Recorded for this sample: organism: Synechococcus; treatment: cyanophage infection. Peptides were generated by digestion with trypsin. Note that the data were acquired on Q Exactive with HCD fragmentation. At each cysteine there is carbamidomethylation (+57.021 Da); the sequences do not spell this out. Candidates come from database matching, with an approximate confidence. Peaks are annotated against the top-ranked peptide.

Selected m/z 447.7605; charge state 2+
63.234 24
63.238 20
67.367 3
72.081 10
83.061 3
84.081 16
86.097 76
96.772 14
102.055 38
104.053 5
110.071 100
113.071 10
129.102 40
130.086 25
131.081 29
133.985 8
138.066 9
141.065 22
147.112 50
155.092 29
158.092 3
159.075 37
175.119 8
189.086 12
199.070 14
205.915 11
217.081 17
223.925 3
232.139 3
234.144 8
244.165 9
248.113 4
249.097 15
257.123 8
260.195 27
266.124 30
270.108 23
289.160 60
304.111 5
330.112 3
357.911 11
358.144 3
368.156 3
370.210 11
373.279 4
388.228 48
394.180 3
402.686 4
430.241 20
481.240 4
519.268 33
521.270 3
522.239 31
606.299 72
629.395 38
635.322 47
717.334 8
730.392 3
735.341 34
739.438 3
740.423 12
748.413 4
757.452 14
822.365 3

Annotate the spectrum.
y1 +K: 147.112
y2 +L: 260.195
y3 +I: 373.279
y7: 629.395
y8 +Q: 757.452
b2 +HQ: 266.124
b4 +GA: 394.180
b6 +GA: 522.239
b7 +I: 635.322
b8 +L: 748.413
y1-18: 129.102
y1-17: 130.086
y8-17: 740.423
b2-18: 248.113
b2-17: 249.097
b8-18: 730.392
int QGA: 257.123
immonium K-17: 84.081
immonium L/I: 86.097
immonium H: 110.071

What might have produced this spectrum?
HQGAGAILK (near certain)
Further peaks fit a co-eluting peptide: ASESMVGGR (2+, m/z 447.21): b2 159.075, y1 175.119, y2 232.139, y3 289.160, y4 388.228, y5 519.268, y6 606.299, y7 735.341